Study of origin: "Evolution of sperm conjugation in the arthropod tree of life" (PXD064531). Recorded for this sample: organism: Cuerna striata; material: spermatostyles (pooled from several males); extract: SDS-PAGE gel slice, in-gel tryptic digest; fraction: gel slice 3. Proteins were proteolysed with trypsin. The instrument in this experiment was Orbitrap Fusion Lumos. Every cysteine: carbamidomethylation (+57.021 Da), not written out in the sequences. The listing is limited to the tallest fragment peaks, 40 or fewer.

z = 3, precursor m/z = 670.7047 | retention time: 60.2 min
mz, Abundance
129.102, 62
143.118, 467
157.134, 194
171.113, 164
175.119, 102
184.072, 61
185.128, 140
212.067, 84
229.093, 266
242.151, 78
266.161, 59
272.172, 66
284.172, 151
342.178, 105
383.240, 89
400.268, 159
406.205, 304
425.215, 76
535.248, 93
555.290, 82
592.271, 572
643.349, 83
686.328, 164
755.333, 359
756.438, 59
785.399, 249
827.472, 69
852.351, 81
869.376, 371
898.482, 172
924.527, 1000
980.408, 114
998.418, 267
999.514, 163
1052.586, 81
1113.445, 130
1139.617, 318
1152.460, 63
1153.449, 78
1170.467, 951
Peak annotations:
y1 +R 175.119
y2 +P 272.172
y3 +K 400.268
y5 +QD 643.349
y6 +L 756.438
y7 +A 827.472
y8 +P 924.527
y9 +Q 1052.586
y10 +S 1139.617
b2 +AI 185.128
y3-NH3 383.240
a2 157.134
Sequence: AILQSGTSLSQPALQDKPR (0.99)
Mods: none; Molecular formula: C86H148N26O29; Calculated monoisotopic mass: 2009.0906 Da; Precursor error: +0.9 ppm; Explained intensity: 29%; Bonds covered: 10 of 18; Residues whose order the peaks leave open: A1-I2, L3-L9, Q15-D16
Apparently also in the isolation window: NNLTIVMGDVHK (2+, m/z 670.85): b2 229.093, y2 284.172, b3 342.178, y5 555.290, y6 686.328, y7 785.399, y8 898.482